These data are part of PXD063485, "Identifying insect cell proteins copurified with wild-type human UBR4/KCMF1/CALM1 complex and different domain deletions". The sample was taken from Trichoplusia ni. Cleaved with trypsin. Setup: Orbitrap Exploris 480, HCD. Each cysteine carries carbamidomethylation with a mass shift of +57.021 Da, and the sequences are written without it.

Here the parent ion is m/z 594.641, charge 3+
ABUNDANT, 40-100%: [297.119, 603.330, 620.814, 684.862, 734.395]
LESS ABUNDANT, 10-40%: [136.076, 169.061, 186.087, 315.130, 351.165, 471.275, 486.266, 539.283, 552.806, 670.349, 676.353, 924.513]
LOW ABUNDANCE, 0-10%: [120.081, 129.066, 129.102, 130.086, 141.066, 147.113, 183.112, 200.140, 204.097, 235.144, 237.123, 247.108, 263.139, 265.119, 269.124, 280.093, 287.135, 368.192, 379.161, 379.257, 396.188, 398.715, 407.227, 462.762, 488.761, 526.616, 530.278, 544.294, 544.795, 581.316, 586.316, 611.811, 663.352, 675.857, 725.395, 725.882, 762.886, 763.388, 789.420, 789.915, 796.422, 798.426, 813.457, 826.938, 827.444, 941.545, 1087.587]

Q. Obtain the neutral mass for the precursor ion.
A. In daltons, 1780.901, from (m/z − 1.00728) × 3.

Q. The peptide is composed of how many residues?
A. It has 14 residues.

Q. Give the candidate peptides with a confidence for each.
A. {"EGQVYTYPAQRWRK": 0.99}

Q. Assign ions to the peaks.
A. y1 (147.113); y7 (941.545); y7^2 (471.275); y8^2 (552.806); y9^2 (603.330); y10^2 (684.862); y11^2 (734.395); y12^2 (798.426); y13^2 (826.938); b3 (315.130); y1-18 (129.102); y1-17 (130.086); y7-17 (924.513); y7-17^2 (462.762); y8-17 (1087.587); y8-17^2 (544.294); y10-18^2 (675.857); y10-17^2 (676.353); y11-18^2 (725.395); y11-17^2 (725.882); y12-18^2 (789.420); y12-17^2 (789.915); b2-18 (169.061); b3-18 (297.119); b4-18 (396.188); a3 (287.135); internal-GQ (186.087); internal-VY-28 (235.144); internal-YT-28 (237.123); internal-YT-18 (247.108); internal-VY (263.139); internal-YT (265.119); immonium Y (136.076); y13^2+i (827.444)

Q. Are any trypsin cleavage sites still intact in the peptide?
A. After R11 and R13; 2 in total.